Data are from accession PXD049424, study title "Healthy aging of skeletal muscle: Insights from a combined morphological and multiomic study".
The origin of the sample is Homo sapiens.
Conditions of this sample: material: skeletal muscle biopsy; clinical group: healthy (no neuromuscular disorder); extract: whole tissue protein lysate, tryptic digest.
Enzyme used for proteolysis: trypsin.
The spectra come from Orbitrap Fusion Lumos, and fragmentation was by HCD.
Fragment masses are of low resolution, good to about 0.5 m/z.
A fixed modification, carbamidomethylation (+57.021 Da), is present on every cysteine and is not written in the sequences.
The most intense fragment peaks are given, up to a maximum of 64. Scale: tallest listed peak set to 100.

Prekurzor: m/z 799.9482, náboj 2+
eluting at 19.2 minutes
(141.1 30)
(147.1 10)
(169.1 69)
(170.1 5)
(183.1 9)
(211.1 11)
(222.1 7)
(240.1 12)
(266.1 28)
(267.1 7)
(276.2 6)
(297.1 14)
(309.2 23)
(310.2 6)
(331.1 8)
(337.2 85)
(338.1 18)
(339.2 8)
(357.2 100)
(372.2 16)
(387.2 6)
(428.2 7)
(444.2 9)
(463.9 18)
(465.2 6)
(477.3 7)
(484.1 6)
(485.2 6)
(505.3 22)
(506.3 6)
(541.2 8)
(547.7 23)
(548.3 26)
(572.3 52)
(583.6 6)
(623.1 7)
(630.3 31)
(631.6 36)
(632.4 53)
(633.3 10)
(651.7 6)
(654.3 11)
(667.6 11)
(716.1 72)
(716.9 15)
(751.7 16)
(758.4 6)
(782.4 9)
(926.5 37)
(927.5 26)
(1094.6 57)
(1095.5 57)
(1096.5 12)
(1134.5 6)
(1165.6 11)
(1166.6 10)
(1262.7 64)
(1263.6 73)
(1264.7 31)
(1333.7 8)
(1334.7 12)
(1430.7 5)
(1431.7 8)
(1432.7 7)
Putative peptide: PAPAPAPAPAKPKEEK - very high, 99%
Modified residues: none
Formula: C73H119N19O21
Precursor mass error: -0.6 ppm
Intensity explained: 49%
Bond coverage: 11 of 15
Measured neutral mass: 1597.882 Da
Ion assignments: 147.1 [y1], 276.2 [y2], 630.3 [y5], 758.4 [y6], 926.5 [y8], 463.9 [y8^2+], 1094.6 [y10], 547.7 [y10^2+], 1165.6 [y11], 1262.7 [y12], 1333.7 [y13], 667.6 [y13^2+], 1430.7 [y14], 716.1 [y14^2+], 751.7 [y15^2+], 169.1 [b2], 266.1 [b3], 337.2 [b4], 505.3 [b6], 485.2 [b11^2+], 387.2 [y3-H2O], 141.1 [a2], 309.2 [a4], 477.3 [a6], 506.3 [b6 isotope], 927.5 [y8 isotope]